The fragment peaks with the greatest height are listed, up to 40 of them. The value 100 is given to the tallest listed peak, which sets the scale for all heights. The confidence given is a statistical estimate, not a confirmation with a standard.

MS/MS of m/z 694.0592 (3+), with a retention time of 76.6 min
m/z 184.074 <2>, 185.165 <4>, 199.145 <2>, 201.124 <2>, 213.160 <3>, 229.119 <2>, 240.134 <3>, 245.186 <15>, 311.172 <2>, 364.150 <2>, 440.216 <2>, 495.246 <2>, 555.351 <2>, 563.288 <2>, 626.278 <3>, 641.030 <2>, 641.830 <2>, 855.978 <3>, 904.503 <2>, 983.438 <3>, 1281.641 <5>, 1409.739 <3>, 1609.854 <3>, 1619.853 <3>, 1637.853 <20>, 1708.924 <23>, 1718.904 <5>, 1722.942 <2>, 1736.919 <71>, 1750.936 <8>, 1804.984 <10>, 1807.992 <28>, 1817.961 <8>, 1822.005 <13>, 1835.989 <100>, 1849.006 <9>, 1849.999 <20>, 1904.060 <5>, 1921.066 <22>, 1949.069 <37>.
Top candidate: [Gln->pyro-Glu]-QKAEADKNDKAVKDLVVLL
Estimated probability: 99%
Could also be: nothing close
Theoretical neutral mass: 2079.1576 Da; Precursor error: -0.9 ppm; Bonds covered: 11 of 18; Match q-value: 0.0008; Measured neutral mass: 2079.156 Da
Annotation: 1835.989 -> b17 | 1736.919 -> b16 | 1949.069 -> b18 | 1807.992 -> a17 | 1708.924 -> a16 | 1921.066 -> a18 | 1637.853 -> b15 | 245.186 -> y2 | 1817.961 -> b17-H2O | 1281.641 -> b12 | 1718.904 -> b16-H2O | 185.165 -> internal LV-CO | 213.160 -> internal LV | 240.134 -> b2 | 983.438 -> b9 | 626.278 -> b6 | 1619.853 -> b15-H2O | 1409.739 -> b13 | 1609.854 -> a15 | 229.119 -> internal DL | 440.216 -> b4 | 311.172 -> b3 | 201.124 -> internal DL-CO | 199.145 -> internal VV

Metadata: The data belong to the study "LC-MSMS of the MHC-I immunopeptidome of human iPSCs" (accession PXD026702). Sampled organism(s): Homo sapiens. No digest: the peptides were measured without adding a protease. The experiment used Q Exactive HF as its mass spectrometer.